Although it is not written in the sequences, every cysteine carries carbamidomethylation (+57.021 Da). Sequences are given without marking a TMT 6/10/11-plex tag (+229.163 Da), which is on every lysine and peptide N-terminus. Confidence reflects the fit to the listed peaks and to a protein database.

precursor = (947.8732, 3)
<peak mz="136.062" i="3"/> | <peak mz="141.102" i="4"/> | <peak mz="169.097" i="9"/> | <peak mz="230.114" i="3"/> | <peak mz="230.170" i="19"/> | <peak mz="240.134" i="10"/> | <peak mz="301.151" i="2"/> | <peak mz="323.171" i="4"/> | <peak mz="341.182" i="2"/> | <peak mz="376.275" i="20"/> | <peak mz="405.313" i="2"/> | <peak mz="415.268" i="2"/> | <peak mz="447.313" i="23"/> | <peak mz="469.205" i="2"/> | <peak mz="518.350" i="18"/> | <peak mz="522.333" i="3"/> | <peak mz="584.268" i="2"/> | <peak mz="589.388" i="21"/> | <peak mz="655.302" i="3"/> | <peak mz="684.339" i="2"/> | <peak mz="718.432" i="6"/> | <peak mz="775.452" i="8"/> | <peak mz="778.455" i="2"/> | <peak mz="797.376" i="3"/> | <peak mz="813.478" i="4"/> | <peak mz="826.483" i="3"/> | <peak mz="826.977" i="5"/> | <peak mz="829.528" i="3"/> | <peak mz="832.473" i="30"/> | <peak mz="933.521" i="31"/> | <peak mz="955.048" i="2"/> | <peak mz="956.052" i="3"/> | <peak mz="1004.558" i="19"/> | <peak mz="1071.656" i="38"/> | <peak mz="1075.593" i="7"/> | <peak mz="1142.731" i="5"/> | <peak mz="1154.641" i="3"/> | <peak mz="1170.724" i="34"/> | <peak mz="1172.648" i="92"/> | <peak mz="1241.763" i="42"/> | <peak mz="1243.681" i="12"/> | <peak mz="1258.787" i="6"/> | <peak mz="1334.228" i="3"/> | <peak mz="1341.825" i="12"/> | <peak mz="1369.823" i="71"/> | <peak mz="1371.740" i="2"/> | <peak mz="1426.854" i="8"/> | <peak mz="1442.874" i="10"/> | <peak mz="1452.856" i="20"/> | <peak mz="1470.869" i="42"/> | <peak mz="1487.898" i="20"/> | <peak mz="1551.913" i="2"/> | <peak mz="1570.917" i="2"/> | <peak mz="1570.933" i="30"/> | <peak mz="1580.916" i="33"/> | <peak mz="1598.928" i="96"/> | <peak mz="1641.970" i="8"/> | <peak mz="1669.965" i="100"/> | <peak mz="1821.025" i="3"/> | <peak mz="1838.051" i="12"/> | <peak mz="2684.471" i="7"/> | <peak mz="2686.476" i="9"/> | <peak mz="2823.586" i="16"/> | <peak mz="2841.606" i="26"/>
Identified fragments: y1 +K = 376.28, y2 +A = 447.31, y3 +A = 518.35, y4 +A = 589.39, y5 +E = 718.43, y6 +G = 775.45, y7 +G = 832.47, y8 +T = 933.52, y9 +A = 1004.56, y10 +A = 1075.59, y11 +P = 1172.65, y12 +A = 1243.68, y13 +Q = 1371.74, b5 = 829.53, b5^2 = 415.27, b7 +LE = 1071.66, b8 +V = 1170.72, b9 +A = 1241.76, b10 +Q = 1369.82, b11 +T = 1470.87, b12 +Q = 1598.93, b13 +A = 1669.97, b15 +PA = 1838.05, b16^2 +A = 955.05, y11-18 = 1154.64, b11-18 = 1452.86, b12-18 = 1580.92, b13-18^2 = 826.48, b13-17^2 = 826.98, b15-17 = 1821.03, a8 = 1142.73, a10 = 1341.83, a11 = 1442.87, a12 = 1570.93, a13 = 1641.97, parent = 2841.61, int AP-28 = 141.10, int AP = 169.10, int QT = 230.11, int APA = 240.13, int AQT = 301.15, int PAAT = 341.18, intact tag = 230.17
Matches:
1. GGAGKLEVAQTQAPAATGGEAAAK, 0.99
Molecular formula: C114[13C]12H212N31[15N]3O39
Monoisotopic mass: 2840.5965 Da
Precursor error: +0.5 ppm
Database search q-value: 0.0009
Protein match: Protein AHNAK2 (AHNAK2, Q8IVF2)
Residues whose order the peaks leave open: G1-K5, L6-E7

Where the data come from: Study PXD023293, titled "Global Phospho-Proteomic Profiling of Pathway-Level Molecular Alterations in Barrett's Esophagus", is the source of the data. The sample derives from Homo sapiens. Recorded for this sample: material: esophageal biopsy; multiplexed: Barrett's esophagus, paired adjacent normal and non-Barrett's control biopsies. For digestion, trypsin was used. The instrument in this experiment was Q Exactive HF-X. Fragment peaks have been charge-reduced to 1+ wherever their charge could be determined.